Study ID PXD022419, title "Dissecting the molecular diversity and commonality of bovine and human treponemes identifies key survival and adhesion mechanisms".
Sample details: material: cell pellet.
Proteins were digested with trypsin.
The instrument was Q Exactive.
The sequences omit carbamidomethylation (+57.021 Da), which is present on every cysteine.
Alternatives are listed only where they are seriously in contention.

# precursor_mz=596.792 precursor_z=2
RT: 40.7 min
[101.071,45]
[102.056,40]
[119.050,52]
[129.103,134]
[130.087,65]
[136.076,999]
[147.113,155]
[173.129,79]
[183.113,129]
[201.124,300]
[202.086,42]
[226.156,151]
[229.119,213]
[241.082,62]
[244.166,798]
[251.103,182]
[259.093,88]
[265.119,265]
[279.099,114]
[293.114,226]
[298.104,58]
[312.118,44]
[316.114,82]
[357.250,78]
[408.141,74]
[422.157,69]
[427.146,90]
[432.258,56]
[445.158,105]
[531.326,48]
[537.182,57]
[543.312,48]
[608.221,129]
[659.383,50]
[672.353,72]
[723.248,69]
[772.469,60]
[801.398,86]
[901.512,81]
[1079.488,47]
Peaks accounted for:
102.056 imm E
129.103 y1-H2O
130.087 y1-NH3
136.076 imm Y
147.113 y1
201.124 a2
226.156 y2-H2O
229.119 b2
241.082 int EE-H2O
244.166 y2
251.103 int DY-CO
259.093 int EE
279.099 int DY
298.104 int EAD-H2O
316.114 int EAD
357.250 y3
408.141 int DYE
445.158 int EEAD
537.182 int DYEE
543.312 y5
672.353 y6
801.398 y7
1079.488 y9
Candidate: IDYEEADIPK, 99%
Backbone bonds with an ion: 8 of 9; Protein match: Transcription elongation factor GreA (greA, A0AA87NKW6)
Likely interfering peptide: YEELQVTVGR [z=2] - b2 293.114, b3 422.157, y4 432.258, y5 531.326, y6 659.383, y7 772.469, y8 901.512